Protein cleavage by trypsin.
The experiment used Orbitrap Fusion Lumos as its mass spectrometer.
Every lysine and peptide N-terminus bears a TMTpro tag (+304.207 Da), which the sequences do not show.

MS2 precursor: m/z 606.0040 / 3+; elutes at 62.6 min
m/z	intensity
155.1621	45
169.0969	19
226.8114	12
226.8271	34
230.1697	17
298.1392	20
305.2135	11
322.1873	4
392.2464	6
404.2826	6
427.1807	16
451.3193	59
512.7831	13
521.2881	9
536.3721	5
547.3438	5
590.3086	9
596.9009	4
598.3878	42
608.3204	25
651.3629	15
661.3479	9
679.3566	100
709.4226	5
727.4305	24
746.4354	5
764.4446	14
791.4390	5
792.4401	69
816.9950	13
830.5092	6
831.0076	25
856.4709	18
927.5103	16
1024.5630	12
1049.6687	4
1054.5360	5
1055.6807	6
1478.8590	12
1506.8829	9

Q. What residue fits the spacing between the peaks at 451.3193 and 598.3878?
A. Observed difference: 147.0685. Matching residue: phenylalanine (F). Residue mass: 147.0684.

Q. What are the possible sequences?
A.
1) SESAIPAEQ(+0.98)FK - 0.99

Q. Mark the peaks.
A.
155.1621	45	n/a
169.0969	19	internal-PA
226.8114	12	n/a
226.8271	34	n/a
230.1697	17	n/a
298.1392	20	internal-PAE
305.2135	11	intact tag
322.1873	4	n/a
392.2464	6	b1
404.2826	6	n/a
427.1807	16	internal-PAEQ(+0.98)
451.3193	59	y1
512.7831	13	y6(2+)
521.2881	9	b2
536.3721	5	n/a
547.3438	5	n/a
590.3086	9	b3-H2O
596.9009	4	n/a
598.3878	42	y2
608.3204	25	b3
651.3629	15	a4
661.3479	9	b4-H2O
679.3566	100	b4
709.4226	5	y3-H2O
727.4305	24	y3
746.4354	5	n/a
764.4446	14	a5
791.4390	5	n/a
792.4401	69	b5
816.9950	13	n/a
830.5092	6	n/a
831.0076	25	n/a
856.4709	18	y4
927.5103	16	y5
1024.5630	12	y6
1049.6687	4	n/a
1054.5360	5	n/a
1055.6807	6	n/a
1478.8590	12	n/a
1506.8829	9	n/a